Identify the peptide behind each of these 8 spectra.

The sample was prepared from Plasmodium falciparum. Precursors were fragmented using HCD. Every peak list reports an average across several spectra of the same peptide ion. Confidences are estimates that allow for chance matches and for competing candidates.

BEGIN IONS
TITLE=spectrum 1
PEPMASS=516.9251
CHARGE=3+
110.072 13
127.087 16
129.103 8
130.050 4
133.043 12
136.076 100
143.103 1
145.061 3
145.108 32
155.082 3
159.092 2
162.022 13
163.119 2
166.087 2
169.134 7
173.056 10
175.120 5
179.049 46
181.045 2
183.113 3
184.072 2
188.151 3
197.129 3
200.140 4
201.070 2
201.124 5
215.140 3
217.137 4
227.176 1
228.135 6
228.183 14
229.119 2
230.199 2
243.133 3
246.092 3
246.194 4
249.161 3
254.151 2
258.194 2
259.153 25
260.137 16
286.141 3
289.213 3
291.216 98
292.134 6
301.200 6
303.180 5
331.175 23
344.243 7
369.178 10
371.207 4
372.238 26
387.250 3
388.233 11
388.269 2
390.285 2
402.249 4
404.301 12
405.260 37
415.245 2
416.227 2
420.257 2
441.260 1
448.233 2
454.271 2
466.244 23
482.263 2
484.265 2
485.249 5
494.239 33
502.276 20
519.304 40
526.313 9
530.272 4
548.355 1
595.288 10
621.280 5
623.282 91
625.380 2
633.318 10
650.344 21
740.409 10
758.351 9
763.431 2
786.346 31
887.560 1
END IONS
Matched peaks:
mz,ion
291.22,y1
405.26,y2
519.30,y3
650.34,y4
763.43,y5
260.14,b1
331.18,b2
494.24,b3
623.28,b4
786.35,b5
387.25,y2-H2O
388.23,y2-NH3
502.28,y3-NH3
633.32,y4-NH3
303.18,a2
466.24,a3
595.29,a4
758.35,a5
246.09,int. MN
136.08,Imm-Y
145.11,whole tag
Putative peptide: (+144.10)-DAYEYLMNNK(+144.10)
Match probability: 99%
Other possibilities: none in contention

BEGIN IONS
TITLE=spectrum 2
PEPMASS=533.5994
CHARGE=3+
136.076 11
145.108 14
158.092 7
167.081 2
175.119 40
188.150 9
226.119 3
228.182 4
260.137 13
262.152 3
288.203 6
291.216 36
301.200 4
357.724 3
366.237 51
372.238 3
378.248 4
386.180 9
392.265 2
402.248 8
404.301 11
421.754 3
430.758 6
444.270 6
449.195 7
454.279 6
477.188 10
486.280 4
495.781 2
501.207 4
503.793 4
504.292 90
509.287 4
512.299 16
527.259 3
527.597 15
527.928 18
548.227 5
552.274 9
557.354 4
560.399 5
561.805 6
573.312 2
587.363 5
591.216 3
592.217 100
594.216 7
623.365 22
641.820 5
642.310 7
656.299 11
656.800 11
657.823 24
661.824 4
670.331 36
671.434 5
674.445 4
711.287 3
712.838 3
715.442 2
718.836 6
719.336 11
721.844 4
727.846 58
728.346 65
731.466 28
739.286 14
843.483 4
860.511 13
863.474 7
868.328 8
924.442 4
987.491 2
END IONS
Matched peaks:
mz,ion
175.12,y1
288.20,y2
560.40,y3
674.45,y4
731.47,y5
366.24,y5++
860.51,y6
430.76,y6++
504.29,y7++
561.81,y8++
641.82,y9++
670.33,y10++
260.14,b1
477.19,b3
592.22,b4
739.29,b5
868.33,b6
656.30,b9++
712.84,b10++
158.09,y1-NH3
357.72,y5-NH3++
843.48,y6-NH3
421.75,y6-H2O++
495.78,y7-NH3++
661.82,y10-NH3++
449.20,a3
711.29,a5
527.60,p-H2O+++
527.93,p-NH3+++
444.27,int. GNK(+144.10)
557.35,int. GNK(+144.10)L
573.31,int. EGNK(+144.10)
145.11,whole tag
656.80,b9++ isotope
Putative peptide: (+144.10)-DGC(+57.02)DFEGNK(+144.10)LR
Match probability: 99%
Other possibilities: none in contention

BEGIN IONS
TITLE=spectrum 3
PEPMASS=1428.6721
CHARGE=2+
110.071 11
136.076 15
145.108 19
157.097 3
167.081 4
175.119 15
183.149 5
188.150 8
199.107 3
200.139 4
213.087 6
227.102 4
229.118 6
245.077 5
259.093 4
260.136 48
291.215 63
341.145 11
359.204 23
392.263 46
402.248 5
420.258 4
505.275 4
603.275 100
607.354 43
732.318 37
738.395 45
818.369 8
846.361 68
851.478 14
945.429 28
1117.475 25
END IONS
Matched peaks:
mz,ion
291.22,y1
392.26,y2
607.35,y4
738.40,y5
851.48,y6
260.14,b1
603.28,b4
732.32,b5
846.36,b6
945.43,b7
1117.48,b9
818.37,a6
157.10,int. VG
229.12,int. LD
245.08,int. DE
145.11,whole tag
Putative peptide: (+144.10)-DLDDENVGDVSMDDVELIMSQTK(+144.10)
Match probability: 99%
Other possibilities: none in contention

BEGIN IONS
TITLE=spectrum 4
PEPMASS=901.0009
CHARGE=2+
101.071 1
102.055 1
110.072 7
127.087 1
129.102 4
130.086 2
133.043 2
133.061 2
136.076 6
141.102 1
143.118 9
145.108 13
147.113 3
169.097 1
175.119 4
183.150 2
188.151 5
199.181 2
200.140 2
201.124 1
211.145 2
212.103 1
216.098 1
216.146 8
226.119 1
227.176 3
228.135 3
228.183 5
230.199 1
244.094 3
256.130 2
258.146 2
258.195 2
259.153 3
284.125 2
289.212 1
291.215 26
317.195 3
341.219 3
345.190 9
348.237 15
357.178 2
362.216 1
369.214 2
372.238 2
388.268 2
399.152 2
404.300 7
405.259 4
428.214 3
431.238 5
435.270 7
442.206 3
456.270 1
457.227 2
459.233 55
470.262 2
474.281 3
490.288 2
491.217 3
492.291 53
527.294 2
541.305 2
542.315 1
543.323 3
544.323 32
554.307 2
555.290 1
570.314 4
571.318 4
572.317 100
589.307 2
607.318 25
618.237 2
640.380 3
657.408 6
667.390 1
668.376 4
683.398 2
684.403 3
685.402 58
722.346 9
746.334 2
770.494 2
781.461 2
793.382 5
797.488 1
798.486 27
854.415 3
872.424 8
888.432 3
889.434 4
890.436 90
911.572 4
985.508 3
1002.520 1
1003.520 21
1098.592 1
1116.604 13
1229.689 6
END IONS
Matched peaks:
mz,ion
291.22,y1
348.24,y2
435.27,y3
492.29,y4
607.32,y5
722.35,y6
793.38,y7
890.44,y8
1003.52,y9
1116.60,y10
1229.69,y11
216.15,b1
345.19,b2
459.23,b3
572.32,b4
685.40,b5
798.49,b6
911.57,b7
474.28,y4-H2O
589.31,y5-H2O
872.42,y8-H2O
985.51,y9-H2O
1098.59,y10-H2O
442.21,b3-NH3
554.31,b4-H2O
555.29,b4-NH3
667.39,b5-H2O
668.38,b5-NH3
781.46,b6-NH3
188.15,a1
317.20,a2
431.24,a3
544.32,a4
657.41,a5
770.49,a6
141.10,int. PA-CO
169.10,int. PA
183.15,int. IP-CO
199.18,int. LI-CO
200.14,int. NL-CO
211.15,int. IP
216.10,int. EN-CO
227.18,int. LI
228.14,int. NL
244.09,int. EN
284.13,int. PAD
341.22,int. NLI
357.18,int. ENL
399.15,int. PADD
470.26,int. ENLI
102.06,Imm-E
145.11,whole tag
Putative peptide: (+144.10)-AENLIIIPADDGSGK(+144.10)
Match probability: 99%
Other possibilities: none in contention

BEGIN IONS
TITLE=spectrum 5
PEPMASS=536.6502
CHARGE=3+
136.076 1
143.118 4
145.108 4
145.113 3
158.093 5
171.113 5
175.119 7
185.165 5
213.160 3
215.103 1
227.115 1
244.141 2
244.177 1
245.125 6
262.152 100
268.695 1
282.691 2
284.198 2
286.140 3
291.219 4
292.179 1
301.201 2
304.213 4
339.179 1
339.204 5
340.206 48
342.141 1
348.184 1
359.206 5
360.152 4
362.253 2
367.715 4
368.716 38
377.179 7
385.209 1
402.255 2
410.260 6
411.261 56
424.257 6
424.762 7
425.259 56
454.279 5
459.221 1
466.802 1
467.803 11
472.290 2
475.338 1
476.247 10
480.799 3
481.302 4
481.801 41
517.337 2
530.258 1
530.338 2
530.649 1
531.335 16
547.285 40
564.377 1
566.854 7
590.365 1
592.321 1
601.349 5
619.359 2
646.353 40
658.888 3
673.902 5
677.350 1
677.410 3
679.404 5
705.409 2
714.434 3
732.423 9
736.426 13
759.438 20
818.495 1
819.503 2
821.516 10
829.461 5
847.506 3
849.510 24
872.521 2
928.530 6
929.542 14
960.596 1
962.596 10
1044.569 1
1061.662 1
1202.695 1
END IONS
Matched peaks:
mz,ion
175.12,y1
262.15,y2
377.18,y3
476.25,y4
547.29,y5
646.35,y6
759.44,y7
872.52,y8
929.54,y9
1044.57,y10
658.89,y11++
292.18,b1
564.38,b2
282.69,b2++
679.40,b3
340.21,b3++
736.43,b4
368.72,b4++
849.51,b5
425.26,b5++
962.60,b6
481.80,b6++
1061.66,b7
531.34,b7++
566.85,b8++
673.90,b10++
158.09,y1-NH3
244.14,y2-H2O
245.13,y2-NH3
360.15,y3-NH3
459.22,y4-NH3
530.26,y5-NH3
821.52,a5
530.65,p-H2O+++
143.12,int. GI-CO
171.11,int. GI
185.17,int. IV-CO
213.16,int. IV
215.10,int. VD
284.20,int. GII
286.14,int. DGI
385.21,int. VAVD
145.11,whole tag
Putative peptide: (+144.10)-FK(+144.10)DGIIVAVDSR
Match probability: 99%
Other possibilities: none in contention

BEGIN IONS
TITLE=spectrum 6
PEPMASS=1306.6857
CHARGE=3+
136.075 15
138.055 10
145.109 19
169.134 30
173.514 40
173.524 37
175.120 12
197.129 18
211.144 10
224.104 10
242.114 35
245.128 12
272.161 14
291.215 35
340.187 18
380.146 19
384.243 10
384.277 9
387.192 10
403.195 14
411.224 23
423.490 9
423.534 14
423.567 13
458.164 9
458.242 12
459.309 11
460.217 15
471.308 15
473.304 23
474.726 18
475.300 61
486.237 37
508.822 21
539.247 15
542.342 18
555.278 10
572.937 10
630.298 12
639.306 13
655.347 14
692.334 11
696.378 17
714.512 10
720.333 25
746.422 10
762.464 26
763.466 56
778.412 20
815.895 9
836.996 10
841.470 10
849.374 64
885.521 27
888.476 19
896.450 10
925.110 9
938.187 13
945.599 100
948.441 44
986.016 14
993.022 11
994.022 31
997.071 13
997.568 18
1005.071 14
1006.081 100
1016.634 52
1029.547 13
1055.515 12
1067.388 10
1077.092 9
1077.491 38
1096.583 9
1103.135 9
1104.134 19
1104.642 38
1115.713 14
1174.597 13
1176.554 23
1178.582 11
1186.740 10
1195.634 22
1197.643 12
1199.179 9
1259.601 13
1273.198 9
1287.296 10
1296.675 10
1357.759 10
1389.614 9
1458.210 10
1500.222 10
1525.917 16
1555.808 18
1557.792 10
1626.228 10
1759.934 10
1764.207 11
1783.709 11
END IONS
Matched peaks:
mz,ion
291.22,y1
475.30,y3
945.60,y6
473.30,y6++
1016.63,y7
508.82,y7++
1115.71,y8
1186.74,y9
1525.92,y12
763.47,y12++
837.00,y13++
885.52,y14++
1006.08,y17++
1104.13,y19++
403.20,b2
460.22,b3
720.33,b5
849.37,b6
948.44,b7
1077.49,b8
1176.55,b9
997.07,y17-H2O++
997.57,y17-NH3++
1259.60,b10-H2O
692.33,a5
169.13,int. VP-CO
197.13,int. VP
211.14,int. PL
224.10,int. PGS-H2O
242.11,int. PGS
245.13,int. PF
340.19,int. PLE
380.15,int. TYD
411.22,int. PLEA
471.31,int. PTK(+144.10)
486.24,int. PGSPF
542.34,int. APTK(+144.10)
655.35,int. PFPLEA
136.08,Imm-Y
145.11,whole tag
1104.64,y19++ isotope
Putative peptide: (+144.10)-EEGPYEVEVTYDGVPVPGSPFPLEAVAPTK(+144.10)PSK(+144.10)
Match probability: 99%
Other possibilities: none in contention

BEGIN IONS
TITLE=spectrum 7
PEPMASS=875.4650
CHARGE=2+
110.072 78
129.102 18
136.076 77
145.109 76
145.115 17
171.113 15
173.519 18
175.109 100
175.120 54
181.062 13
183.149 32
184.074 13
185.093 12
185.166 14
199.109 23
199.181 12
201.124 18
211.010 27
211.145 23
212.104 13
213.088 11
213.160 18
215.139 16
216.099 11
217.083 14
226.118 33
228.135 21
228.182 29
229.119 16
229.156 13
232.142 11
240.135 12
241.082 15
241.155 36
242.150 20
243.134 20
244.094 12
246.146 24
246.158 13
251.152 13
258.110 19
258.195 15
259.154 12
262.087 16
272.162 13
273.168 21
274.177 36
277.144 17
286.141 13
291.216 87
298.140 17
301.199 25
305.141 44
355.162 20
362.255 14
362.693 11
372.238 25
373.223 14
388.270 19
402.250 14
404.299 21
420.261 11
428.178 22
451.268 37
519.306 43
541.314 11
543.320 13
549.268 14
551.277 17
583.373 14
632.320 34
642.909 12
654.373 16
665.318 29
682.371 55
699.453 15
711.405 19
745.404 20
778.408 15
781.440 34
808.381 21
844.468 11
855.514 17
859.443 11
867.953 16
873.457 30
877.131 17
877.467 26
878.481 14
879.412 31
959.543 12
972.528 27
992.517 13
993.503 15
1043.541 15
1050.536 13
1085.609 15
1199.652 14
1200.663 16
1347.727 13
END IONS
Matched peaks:
mz,ion
175.12,y1
451.27,y3
873.46,y7
972.53,y8
1085.61,y9
1199.65,y10
305.14,b1
551.28,b3
665.32,b4
778.41,b5
877.47,b6
549.27,y4-NH3
277.14,a1
110.07,Imm-H
136.08,Imm-Y
145.11,whole tag
878.48,b6 isotope
1200.66,y10 isotope
Putative peptide: (+144.10)-C(+57.02)VFNLVGHLDYIR
Match probability: 99%
Other possibilities: none in contention

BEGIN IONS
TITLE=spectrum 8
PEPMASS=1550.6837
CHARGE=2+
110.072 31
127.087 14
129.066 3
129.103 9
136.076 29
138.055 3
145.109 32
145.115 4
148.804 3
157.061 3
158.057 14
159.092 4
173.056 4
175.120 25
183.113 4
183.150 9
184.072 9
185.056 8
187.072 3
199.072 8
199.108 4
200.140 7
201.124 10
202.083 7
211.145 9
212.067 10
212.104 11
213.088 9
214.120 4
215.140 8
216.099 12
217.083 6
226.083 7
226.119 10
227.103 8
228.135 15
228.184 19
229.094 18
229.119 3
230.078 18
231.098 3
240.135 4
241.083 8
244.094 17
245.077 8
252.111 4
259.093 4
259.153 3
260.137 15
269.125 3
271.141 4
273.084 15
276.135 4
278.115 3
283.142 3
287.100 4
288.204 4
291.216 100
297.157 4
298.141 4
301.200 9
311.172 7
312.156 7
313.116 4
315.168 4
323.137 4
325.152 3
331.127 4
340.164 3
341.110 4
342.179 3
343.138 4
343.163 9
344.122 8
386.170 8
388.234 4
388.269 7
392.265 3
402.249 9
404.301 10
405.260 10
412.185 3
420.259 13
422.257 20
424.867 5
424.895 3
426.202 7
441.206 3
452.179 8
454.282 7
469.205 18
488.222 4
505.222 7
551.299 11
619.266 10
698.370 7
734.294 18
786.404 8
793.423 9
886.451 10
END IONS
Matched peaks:
mz,ion
291.22,y1
422.26,y2
551.30,y3
698.37,y4
886.45,y6
260.14,b1
505.22,b3
619.27,b4
734.29,b5
313.12,int. NDT-H2O
331.13,int. NDT
342.18,int. INN
344.12,int. NND
136.08,Imm-Y
145.11,whole tag
Putative peptide: (+144.10)-DMNNDTSDNTLDTINNYESTFEMK(+144.10)
Match probability: 90%
Other possibilities: none in contention